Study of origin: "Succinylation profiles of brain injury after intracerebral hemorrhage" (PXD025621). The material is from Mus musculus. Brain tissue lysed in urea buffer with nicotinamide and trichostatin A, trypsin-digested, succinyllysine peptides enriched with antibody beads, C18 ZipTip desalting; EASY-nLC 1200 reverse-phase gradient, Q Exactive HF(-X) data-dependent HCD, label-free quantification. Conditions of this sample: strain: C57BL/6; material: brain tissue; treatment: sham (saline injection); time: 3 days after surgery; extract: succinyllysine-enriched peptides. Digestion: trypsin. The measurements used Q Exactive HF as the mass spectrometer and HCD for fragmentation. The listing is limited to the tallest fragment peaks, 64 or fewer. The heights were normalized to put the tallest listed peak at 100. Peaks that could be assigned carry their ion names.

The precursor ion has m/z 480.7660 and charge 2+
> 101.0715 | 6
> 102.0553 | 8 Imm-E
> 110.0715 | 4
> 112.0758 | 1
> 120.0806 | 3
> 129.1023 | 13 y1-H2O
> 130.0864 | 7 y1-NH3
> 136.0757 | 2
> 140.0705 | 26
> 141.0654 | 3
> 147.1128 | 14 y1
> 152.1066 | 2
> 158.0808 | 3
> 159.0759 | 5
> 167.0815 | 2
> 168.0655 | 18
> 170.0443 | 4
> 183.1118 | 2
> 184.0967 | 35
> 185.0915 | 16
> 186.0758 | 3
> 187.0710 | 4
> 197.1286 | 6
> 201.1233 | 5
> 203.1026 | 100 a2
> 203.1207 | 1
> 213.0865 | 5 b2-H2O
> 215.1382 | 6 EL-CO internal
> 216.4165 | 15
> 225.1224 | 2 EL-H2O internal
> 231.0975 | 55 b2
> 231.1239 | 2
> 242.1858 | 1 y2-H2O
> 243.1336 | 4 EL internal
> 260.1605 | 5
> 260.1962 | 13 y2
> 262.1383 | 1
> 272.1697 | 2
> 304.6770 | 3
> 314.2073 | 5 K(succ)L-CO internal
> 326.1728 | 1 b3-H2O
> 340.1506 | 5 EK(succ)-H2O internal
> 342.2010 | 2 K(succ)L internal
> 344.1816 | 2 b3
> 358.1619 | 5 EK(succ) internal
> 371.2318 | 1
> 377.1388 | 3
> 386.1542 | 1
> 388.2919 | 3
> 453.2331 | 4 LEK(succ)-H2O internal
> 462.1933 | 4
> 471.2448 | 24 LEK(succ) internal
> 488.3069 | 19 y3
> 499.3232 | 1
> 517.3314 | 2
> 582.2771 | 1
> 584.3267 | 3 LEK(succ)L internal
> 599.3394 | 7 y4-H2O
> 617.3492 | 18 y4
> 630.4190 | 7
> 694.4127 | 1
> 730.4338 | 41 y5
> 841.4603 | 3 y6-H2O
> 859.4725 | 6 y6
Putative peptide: TELEK(succ)LK - about even / TEIEK(succ)IK - about even
Mass alone cannot separate the I and L versions.
Observed mass: 959.517 Da